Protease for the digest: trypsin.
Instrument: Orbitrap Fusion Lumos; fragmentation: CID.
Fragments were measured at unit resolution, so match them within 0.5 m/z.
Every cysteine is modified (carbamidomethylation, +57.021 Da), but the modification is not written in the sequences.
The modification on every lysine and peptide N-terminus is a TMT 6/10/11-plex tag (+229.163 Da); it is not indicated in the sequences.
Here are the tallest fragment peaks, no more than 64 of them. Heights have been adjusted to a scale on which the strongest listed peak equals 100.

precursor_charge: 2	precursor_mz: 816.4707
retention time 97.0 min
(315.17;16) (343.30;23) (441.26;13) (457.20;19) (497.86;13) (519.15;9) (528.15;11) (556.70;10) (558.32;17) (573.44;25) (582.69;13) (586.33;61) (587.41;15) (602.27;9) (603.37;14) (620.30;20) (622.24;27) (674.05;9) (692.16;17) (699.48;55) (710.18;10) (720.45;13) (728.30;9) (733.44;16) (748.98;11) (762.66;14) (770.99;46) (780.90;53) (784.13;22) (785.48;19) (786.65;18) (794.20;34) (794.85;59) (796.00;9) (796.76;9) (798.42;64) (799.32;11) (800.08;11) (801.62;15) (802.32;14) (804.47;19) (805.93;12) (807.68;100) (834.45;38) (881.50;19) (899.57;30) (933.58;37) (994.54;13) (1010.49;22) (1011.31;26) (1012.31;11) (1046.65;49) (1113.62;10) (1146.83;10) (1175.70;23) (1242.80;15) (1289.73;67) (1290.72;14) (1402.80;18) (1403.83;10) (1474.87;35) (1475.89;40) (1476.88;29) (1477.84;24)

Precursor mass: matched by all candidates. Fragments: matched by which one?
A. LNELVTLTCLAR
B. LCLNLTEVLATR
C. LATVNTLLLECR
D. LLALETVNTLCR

Choice A, LNELVTLTCLAR. Match counts for b and y ions: 16 for A, 2 for B, 3 for C and 3 for D.

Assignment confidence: secure, 99%
Assigned peaks:
b1 343.30
b2 457.20
a3 558.32
b3 586.33
b3 13C 587.41
y5-NH3 603.37
y5 620.30
b4 699.48
y6 733.44
b5 798.42
b5 13C 799.32
prec-H2O^2 807.68
y7 834.45
b6-H2O 881.50
b6 899.57
y8 933.58
y9 1046.65
b8 1113.62
y10 1175.70
y11 1289.73
y11 13C 1290.72